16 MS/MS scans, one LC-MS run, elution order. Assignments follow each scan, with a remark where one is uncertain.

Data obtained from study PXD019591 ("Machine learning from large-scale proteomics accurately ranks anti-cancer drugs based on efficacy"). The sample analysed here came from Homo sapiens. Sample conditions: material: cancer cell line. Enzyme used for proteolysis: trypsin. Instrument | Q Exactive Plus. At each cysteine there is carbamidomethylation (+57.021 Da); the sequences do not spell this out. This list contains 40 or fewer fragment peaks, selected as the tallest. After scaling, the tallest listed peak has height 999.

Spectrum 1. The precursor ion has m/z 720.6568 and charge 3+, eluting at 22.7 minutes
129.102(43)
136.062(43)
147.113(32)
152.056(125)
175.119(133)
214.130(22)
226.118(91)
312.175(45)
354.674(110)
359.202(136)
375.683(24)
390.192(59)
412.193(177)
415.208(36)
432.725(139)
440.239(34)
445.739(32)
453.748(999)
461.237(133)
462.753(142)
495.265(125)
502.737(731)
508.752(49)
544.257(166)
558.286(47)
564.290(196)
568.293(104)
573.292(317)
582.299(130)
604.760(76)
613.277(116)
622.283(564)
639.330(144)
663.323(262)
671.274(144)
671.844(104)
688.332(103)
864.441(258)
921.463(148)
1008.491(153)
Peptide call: GRES[Phospho]PGAAATSSSGPQAQQHR
Probability correct: 98%
Runners-up: none
Intensity explained: 27%
Marked peaks: 175.119 -> y1; 214.130 -> b2; 226.118 -> PGA internal; 312.175 -> y2; 354.674 -> b8-H3PO4 2+; 375.683 -> y6-NH3 2+; 390.192 -> b9-H3PO4 2+; 412.193 -> b4-H3PO4; 432.725 -> y7 2+; 440.239 -> y3; 461.237 -> y8 2+; 568.293 -> y4; 639.330 -> y5; 864.441 -> y7; 921.463 -> y8; 1008.491 -> y9

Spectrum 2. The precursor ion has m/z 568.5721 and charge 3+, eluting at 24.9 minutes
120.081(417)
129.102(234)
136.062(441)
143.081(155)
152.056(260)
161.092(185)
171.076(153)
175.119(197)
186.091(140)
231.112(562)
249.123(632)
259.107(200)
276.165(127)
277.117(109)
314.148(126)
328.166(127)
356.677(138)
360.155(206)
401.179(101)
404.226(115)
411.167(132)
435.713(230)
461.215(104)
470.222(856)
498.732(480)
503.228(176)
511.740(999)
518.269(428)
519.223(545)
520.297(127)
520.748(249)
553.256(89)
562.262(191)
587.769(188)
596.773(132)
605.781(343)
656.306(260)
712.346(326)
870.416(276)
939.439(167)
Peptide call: EFTSTTS[Phospho]GTGHNQTR
Probability correct: 98%
Runners-up: none
Intensity explained: 44%
Marked peaks: 120.081 -> imm F; 175.119 -> y1; 249.123 -> a2; 259.107 -> b2-H2O; 276.165 -> y2; 277.117 -> b2; 328.166 -> y5 2+; 356.677 -> y6 2+; 360.155 -> b3-H2O; 404.226 -> y3; 435.713 -> y8 2+; 470.222 -> y9-H3PO4 2+; 518.269 -> y4; 520.748 -> y10-H3PO4 2+; 712.346 -> y6; 870.416 -> y8; 939.439 -> y9-H3PO4

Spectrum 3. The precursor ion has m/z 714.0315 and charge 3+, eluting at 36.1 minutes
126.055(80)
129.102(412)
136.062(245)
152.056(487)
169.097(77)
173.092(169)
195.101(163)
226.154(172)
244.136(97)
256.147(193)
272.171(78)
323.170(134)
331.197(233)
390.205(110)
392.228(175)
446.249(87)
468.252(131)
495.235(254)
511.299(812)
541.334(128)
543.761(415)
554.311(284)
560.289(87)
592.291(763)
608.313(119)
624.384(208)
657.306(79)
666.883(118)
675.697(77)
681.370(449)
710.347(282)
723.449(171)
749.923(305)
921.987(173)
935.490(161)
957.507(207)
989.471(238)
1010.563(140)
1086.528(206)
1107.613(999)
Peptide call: KASQEPS[Phospho]PKPGTEVIPAAPR
Probability correct: 99%
Runners-up: none
Intensity explained: 49%
Marked peaks: 169.097 -> PA internal; 226.154 -> PK internal; 272.171 -> y2; 468.252 -> b9-H3PO4 2+; 511.299 -> y5; 554.311 -> y11 2+; 624.384 -> y6; 666.883 -> y13 2+; 681.370 -> p-H3PO4 3+; 710.347 -> b7-H3PO4; 723.449 -> y7; 749.923 -> y15-H3PO4 2+; 921.987 -> y18-H3PO4 2+; 935.490 -> b9-H3PO4; 957.507 -> y19-H3PO4 2+; 1010.563 -> y10; 1107.613 -> y11

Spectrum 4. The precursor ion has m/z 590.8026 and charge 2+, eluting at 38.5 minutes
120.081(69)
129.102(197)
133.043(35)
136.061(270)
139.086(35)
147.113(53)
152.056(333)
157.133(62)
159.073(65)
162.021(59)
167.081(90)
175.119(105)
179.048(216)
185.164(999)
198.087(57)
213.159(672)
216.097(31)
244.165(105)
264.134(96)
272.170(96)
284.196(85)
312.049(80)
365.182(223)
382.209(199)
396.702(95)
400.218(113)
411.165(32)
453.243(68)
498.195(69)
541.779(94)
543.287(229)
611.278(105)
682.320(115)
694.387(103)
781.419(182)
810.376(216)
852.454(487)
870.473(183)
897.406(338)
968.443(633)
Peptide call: VLASGAALSS[Phospho]PK
Probability correct: 80%
Runners-up: VLASGAALS[Phospho]SPK - 15%
The doubt is over which residue is modified.
Marked peaks, taking the likeliest candidate: 129.102 -> y1-H2O; 147.113 -> y1; 185.164 -> a2; 198.087 -> ASG-H2O internal; 213.159 -> b2; 216.097 -> ASG internal; 244.165 -> y2; 284.196 -> b3; 400.218 -> y4-H3PO4; 411.165 -> y3; 498.195 -> y4; 611.278 -> y5; 682.320 -> y6; 810.376 -> y8; 870.473 -> y10-H3PO4; 897.406 -> y9; 968.443 -> y10

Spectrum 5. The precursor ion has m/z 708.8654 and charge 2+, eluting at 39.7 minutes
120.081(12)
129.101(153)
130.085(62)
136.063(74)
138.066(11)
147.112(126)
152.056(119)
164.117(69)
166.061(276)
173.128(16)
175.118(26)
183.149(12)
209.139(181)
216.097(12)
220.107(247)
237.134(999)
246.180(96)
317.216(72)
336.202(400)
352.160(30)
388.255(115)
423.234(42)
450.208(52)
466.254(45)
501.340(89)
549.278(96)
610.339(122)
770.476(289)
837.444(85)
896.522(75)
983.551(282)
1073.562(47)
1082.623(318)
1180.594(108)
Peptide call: VHVSGS[Phospho]PTALAAVK
Probability correct: 99%
Runners-up: none
Intensity explained: 78%
Marked peaks: 129.101 -> y1-H2O; 130.085 -> y1-NH3; 147.112 -> y1; 209.139 -> a2; 237.134 -> b2; 246.180 -> y2; 317.216 -> y3; 336.202 -> b3; 388.255 -> y4; 423.234 -> b4; 466.254 -> b10-H3PO4 2+; 501.340 -> y5; 549.278 -> b6-H3PO4; 610.339 -> y13-H3PO4 2+; 770.476 -> y8; 896.522 -> y10-H3PO4; 983.551 -> y11-H3PO4; 1073.562 -> b12-H3PO4; 1082.623 -> y12-H3PO4; 1180.594 -> y12

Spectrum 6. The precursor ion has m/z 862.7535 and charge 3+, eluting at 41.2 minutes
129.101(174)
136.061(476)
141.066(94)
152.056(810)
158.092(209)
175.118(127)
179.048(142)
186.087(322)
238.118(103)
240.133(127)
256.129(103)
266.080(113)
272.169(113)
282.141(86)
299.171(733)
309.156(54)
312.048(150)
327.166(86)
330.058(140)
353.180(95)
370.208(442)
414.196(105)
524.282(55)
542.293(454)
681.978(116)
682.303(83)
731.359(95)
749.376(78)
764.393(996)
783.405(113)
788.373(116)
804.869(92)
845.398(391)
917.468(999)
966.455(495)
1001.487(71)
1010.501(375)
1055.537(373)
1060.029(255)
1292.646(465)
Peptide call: NALAVGEPGTASKPAS[Phospho]PIGGPTQEEK
Probability correct: 90%
Runners-up: none
Intensity explained: 63%
Marked peaks: 129.101 -> y1-H2O; 158.092 -> a2; 186.087 -> b2; 238.118 -> PGT-H2O internal; 256.129 -> PGT internal; 282.141 -> b3-NH3; 299.171 -> b3; 309.156 -> PTQ-H2O internal; 327.166 -> PTQ internal; 353.180 -> b4-NH3; 370.208 -> b4; 414.196 -> y8-H2O 2+; 542.293 -> PGTASK internal; 731.359 -> y6; 788.373 -> y7; 845.398 -> y8; 917.468 -> y19-H3PO4 2+; 966.455 -> y19 2+; 1010.501 -> y21-H3PO4 2+; 1055.537 -> y10; 1060.029 -> y22-H3PO4 2+; 1292.646 -> y13-H3PO4

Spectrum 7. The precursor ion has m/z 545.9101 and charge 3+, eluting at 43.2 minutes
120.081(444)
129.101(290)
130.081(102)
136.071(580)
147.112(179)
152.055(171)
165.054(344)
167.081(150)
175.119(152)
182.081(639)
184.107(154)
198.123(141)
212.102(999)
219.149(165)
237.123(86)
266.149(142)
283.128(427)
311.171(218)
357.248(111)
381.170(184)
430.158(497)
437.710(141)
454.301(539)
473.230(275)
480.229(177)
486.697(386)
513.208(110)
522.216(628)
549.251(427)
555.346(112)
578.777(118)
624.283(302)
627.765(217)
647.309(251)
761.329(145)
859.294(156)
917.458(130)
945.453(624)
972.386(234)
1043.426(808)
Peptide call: ARHDS[Phospho]PDLAPNVTY
Probability correct: 99%
Runners-up: none
Intensity explained: 64%
Marked peaks: 182.081 -> y1; 184.107 -> PN-CO internal; 212.102 -> PN internal; 283.128 -> y2; 311.171 -> PNV internal; 381.170 -> b7-H3PO4 2+; 430.158 -> b7 2+; 437.710 -> b8-H3PO4 2+; 473.230 -> b9-H3PO4 2+; 480.229 -> b4; 486.697 -> b8 2+; 513.208 -> b9-H2O 2+; 522.216 -> b9 2+; 549.251 -> b5-H3PO4; 578.777 -> b11-H3PO4 2+; 627.765 -> b11 2+; 647.309 -> y6-NH3; 761.329 -> b7-H3PO4; 945.453 -> b9-H3PO4; 972.386 -> b8; 1043.426 -> b9

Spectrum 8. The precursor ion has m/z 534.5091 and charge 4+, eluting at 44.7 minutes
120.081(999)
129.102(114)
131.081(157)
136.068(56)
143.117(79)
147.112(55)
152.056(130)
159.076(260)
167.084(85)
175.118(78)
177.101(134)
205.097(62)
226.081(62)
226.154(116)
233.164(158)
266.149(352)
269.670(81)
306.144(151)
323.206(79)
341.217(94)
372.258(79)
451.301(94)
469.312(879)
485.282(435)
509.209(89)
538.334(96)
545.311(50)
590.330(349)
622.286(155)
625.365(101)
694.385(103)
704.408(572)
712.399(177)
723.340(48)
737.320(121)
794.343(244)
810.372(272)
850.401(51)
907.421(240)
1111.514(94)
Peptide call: TGFLGEHGQLDGLSSS[Phospho]PPKK
Probability correct: 90%
Runners-up: none
Intensity explained: 52%
Marked peaks: 120.081 -> imm F; 129.102 -> y1-H2O; 131.081 -> a2; 147.112 -> y1; 159.076 -> b2; 177.101 -> GF-CO internal; 205.097 -> GF internal; 226.154 -> PK internal; 269.670 -> y5-H3PO4 2+; 306.144 -> b3; 323.206 -> PPK internal; 372.258 -> y3; 451.301 -> y4-H2O; 469.312 -> y4; 538.334 -> y5-H3PO4; 625.365 -> y6-H3PO4; 712.399 -> y7-H3PO4; 723.340 -> y6; 810.372 -> y7

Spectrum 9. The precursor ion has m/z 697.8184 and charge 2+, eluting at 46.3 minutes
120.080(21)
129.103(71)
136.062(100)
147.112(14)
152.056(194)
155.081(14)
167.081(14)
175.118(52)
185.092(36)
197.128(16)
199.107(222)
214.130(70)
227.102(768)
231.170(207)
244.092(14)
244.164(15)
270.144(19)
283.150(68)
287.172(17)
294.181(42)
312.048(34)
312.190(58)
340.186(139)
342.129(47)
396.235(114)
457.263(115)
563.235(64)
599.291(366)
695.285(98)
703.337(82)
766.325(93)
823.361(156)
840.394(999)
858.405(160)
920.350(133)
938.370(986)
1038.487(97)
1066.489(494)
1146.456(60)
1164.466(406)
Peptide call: RGS[Phospho]LSNAGDPEIV
Probability correct: 95%
Runners-up: none
Intensity explained: 74%
Marked peaks: 199.107 -> PE-CO internal; 214.130 -> b2; 227.102 -> PE internal; 231.170 -> y2; 244.092 -> AGD internal; 283.150 -> b3-H3PO4; 340.186 -> PEI internal; 342.129 -> DPE internal; 396.235 -> b4-H3PO4; 457.263 -> y4; 563.235 -> b5-H2O; 695.285 -> b6; 766.325 -> b7; 840.394 -> b9-H3PO4; 938.370 -> b9; 1066.489 -> b11-H3PO4; 1146.456 -> b11-H2O; 1164.466 -> b11

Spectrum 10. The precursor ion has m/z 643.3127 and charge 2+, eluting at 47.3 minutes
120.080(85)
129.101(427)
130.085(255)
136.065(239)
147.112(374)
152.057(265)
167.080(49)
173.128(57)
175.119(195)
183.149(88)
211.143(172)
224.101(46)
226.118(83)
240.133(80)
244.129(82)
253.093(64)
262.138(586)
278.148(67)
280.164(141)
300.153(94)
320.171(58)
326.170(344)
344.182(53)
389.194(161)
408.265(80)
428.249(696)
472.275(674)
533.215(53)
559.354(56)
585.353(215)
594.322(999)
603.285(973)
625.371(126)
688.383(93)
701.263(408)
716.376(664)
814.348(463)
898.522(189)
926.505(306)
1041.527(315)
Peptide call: RYS[Phospho]VDIPLDK
Probability correct: 99%
Runners-up: none
Intensity explained: 73%
Marked peaks: 129.101 -> y1-H2O; 130.085 -> y1-NH3; 147.112 -> y1; 183.149 -> IP-CO internal; 211.143 -> IP internal; 244.129 -> y2-H2O; 262.138 -> y2; 320.171 -> b2; 326.170 -> DIP internal; 389.194 -> b3-H3PO4; 472.275 -> y4; 585.353 -> y5; 594.322 -> p-H3PO4 2+; 603.285 -> b5-H3PO4; 701.263 -> b5; 716.376 -> b6-H3PO4; 814.348 -> b6; 926.505 -> b8-H3PO4; 1041.527 -> b9-H3PO4

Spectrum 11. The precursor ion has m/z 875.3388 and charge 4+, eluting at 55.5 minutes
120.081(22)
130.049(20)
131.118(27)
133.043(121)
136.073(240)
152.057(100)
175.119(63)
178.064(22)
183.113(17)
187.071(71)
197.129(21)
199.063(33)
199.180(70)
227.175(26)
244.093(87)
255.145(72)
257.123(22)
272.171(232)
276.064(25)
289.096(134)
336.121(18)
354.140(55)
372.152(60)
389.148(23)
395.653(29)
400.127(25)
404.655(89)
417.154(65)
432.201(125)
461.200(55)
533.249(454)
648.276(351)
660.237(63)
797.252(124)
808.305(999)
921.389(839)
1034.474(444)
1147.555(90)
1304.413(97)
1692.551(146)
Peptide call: DGYET[Phospho]DHQDYCEVCQQGGEIILCDTCPR
Probability correct: 45%
Runners-up: DGYETDHQDY[Phospho]CEVCQQGGEIILCDTCPR - 35%; DGY[Phospho]ETDHQDYCEVCQQGGEIILCDTCPR - 5%
The doubt is over which residue is modified.
Marked peaks, taking the likeliest candidate: 133.043 -> imm C(cam); 136.073 -> imm Y; 175.119 -> y1; 187.071 -> GE internal; 199.180 -> II-CO internal; 227.175 -> II internal; 244.093 -> QD internal; 255.145 -> y2-NH3; 257.123 -> QQ internal; 272.171 -> y2; 276.064 -> CD internal; 289.096 -> CQ internal; 336.121 -> b3; 372.152 -> QGGE internal; 389.148 -> CEV internal; 395.653 -> y6-H2O 2+; 404.655 -> y6 2+; 417.154 -> CQQ internal; 432.201 -> y3; 461.200 -> y7 2+; 533.249 -> y4; 648.276 -> y5; 797.252 -> b12 2+; 808.305 -> y6; 921.389 -> y7; 1034.474 -> y8; 1147.555 -> y9; 1304.413 -> b10; 1692.551 -> b13

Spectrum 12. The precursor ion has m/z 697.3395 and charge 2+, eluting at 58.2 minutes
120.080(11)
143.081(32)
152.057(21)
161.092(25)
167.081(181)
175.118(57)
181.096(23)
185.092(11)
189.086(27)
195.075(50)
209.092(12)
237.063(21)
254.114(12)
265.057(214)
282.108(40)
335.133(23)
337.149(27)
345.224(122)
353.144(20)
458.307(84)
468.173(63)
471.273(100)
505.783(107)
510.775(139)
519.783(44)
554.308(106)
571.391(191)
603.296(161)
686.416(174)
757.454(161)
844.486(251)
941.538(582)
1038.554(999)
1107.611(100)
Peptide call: STPS[Phospho]PSADLLGLR
Probability correct: 99%
Runners-up: none
Intensity explained: 64%
Marked peaks: 161.092 -> a2; 167.081 -> PS-H2O internal; 175.118 -> y1; 185.092 -> PS internal; 189.086 -> b2; 237.063 -> PS[Phospho]-CO internal; 265.057 -> PS[Phospho] internal; 345.224 -> y3; 458.307 -> y4; 471.273 -> y9 2+; 505.783 -> y10-H3PO4 2+; 554.308 -> y11-H3PO4 2+; 571.391 -> y5; 603.296 -> y11 2+; 686.416 -> y6; 757.454 -> y7; 844.486 -> y8; 941.538 -> y9; 1107.611 -> y11-H3PO4

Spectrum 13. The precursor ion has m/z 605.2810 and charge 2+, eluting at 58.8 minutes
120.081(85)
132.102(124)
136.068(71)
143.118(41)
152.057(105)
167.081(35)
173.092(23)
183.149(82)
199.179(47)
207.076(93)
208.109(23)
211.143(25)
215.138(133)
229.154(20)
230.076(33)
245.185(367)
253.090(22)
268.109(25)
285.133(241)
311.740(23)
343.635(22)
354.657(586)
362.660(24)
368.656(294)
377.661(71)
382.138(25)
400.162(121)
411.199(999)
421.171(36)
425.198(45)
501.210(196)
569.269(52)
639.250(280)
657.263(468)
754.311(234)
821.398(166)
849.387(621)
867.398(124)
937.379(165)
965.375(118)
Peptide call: FHDTSS[Phospho]PLLI
Probability correct: 75%
Runners-up: FHDTS[Phospho]SPLLI - 20%
The doubt is over which residue is modified.
Marked peaks, taking the likeliest candidate: 120.081 -> imm F; 132.102 -> y1; 245.185 -> y2; 285.133 -> b2; 377.661 -> b7-H3PO4 2+; 400.162 -> b3; 501.210 -> b4; 657.263 -> b6-H3PO4; 754.311 -> b7-H3PO4; 867.398 -> b8-H3PO4; 937.379 -> a8; 965.375 -> b8

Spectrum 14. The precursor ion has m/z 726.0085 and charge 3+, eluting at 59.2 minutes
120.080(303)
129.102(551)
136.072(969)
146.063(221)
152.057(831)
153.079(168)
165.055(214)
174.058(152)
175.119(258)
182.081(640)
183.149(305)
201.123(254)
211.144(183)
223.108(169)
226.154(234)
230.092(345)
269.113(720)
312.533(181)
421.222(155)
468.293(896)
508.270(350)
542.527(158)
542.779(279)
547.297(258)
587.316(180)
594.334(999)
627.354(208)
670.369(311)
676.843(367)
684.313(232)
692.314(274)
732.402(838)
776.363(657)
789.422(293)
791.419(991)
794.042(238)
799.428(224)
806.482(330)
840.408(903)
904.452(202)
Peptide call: KPS[Phospho]LIGLDPEQGHLNPMSY
Probability correct: 90%
Runners-up: none
Intensity explained: 27%
Marked peaks: 182.081 -> y1; 226.154 -> b2; 269.113 -> y2; 789.422 -> b7; 791.419 -> b15-H3PO4 2+; 806.482 -> b8-H3PO4; 840.408 -> b15 2+; 904.452 -> b8

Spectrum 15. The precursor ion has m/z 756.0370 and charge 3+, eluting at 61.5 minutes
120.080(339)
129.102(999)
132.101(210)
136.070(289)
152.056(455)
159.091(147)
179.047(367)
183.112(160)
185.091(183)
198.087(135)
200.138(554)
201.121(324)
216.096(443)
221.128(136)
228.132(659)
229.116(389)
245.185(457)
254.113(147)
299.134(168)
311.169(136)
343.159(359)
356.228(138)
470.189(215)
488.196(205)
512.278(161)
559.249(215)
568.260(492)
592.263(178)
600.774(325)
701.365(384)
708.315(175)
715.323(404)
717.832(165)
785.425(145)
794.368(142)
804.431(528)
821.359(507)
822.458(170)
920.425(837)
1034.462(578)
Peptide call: KINSS[Phospho]PNVNTTASGVEDLNII
Probability correct: 70%
Runners-up: KINS[Phospho]SPNVNTTASGVEDLNII - 20%
The doubt is over which residue is modified.
Marked peaks, taking the likeliest candidate: 132.101 -> y1; 198.087 -> ASG-H2O internal; 216.096 -> ASG internal; 245.185 -> y2; 311.169 -> PNV internal; 343.159 -> DLN internal; 356.228 -> b3; 512.278 -> b5-H3PO4; 559.249 -> b10-H2O 2+; 568.260 -> b10 2+; 821.359 -> b7; 822.458 -> b8-H3PO4; 920.425 -> b8; 1034.462 -> b9

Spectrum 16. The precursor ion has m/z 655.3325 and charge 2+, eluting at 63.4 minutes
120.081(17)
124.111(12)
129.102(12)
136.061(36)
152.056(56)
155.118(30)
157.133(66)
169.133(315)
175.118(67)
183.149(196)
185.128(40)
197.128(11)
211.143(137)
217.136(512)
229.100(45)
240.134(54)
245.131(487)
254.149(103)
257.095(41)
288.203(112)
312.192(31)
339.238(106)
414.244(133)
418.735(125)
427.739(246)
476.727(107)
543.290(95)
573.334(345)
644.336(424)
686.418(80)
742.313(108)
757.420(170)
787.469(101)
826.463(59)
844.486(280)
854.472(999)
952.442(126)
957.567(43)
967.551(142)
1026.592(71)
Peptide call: LMLPLTEGS[Phospho]LR
Probability correct: 98%
Runners-up: none
Intensity explained: 67%
Marked peaks: 175.118 -> y1; 183.149 -> LP-CO internal; 211.143 -> LP internal; 217.136 -> a2; 245.131 -> b2; 288.203 -> y2; 312.192 -> PLT internal; 414.244 -> y4-H3PO4; 427.739 -> y8-H3PO4 2+; 476.727 -> y8 2+; 543.290 -> y5-H3PO4; 644.336 -> y6-H3PO4; 742.313 -> y6; 757.420 -> y7-H3PO4; 854.472 -> y8-H3PO4; 952.442 -> y8; 967.551 -> y9-H3PO4